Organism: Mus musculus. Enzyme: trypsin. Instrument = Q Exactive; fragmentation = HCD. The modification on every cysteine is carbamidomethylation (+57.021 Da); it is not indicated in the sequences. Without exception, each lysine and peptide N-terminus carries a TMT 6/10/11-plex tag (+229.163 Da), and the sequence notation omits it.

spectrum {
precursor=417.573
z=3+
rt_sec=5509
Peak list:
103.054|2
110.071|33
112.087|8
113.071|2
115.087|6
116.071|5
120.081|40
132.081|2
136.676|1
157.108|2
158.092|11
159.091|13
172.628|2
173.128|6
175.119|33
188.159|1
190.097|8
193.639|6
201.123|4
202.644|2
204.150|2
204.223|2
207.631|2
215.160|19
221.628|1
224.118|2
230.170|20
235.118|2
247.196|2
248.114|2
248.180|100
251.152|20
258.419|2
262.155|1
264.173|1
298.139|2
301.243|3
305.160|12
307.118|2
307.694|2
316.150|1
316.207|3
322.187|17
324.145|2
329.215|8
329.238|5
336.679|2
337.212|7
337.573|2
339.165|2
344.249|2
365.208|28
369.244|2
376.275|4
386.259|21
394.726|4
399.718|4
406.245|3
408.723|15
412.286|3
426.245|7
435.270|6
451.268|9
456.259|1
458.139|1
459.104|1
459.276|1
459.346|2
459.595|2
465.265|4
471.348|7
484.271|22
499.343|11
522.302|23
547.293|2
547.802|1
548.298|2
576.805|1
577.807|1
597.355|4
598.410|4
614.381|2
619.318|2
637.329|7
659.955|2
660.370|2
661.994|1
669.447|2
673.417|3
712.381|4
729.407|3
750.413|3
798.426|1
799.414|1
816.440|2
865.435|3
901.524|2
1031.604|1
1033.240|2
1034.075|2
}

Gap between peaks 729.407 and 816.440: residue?
A difference of 87.033 is observed; it matches serine (S), residue mass 87.032.

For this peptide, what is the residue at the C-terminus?
Arginine, i.e. R.

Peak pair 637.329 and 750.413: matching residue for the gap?
Measured gap 113.084 versus residue mass 113.084: a match to leucine or isoleucine (L/I).

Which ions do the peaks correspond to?
175.119 (y1 +R), 322.187 (y2 +F), 435.270 (y3 +I), 522.302 (y4 +S), 637.329 (y5 +D), 750.413 (y6 +L), 865.435 (y7 +D), 193.639 (b1^2+ +R), 251.152 (b2^2+ +D), 614.381 (b3 +L), 307.694 (b3^2+), 729.407 (b4 +D), 365.208 (b4^2+), 816.440 (b5 +S), 408.723 (b5^2+), 465.265 (b6^2+ +I), 157.108 (y1-H2O), 158.092 (y1-NH3), 305.160 (y2-NH3), 619.318 (y5-H2O), 484.271 (b2-NH3), 597.355 (b3-NH3), 712.381 (b4-NH3), 798.426 (b5-H2O), 799.414 (b5-NH3), 399.718 (b5-H2O^2+), 456.259 (b6-H2O^2+), 173.128 (int. SI-CO), 201.123 (int. SI), 298.139 (int. LDS-H2O), 316.150 (int. LDS), 112.087 (imm. R-NH3), 120.081 (imm. F), 230.170 (tag ion)

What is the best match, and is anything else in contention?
{"RDLDSIFR": "secure"}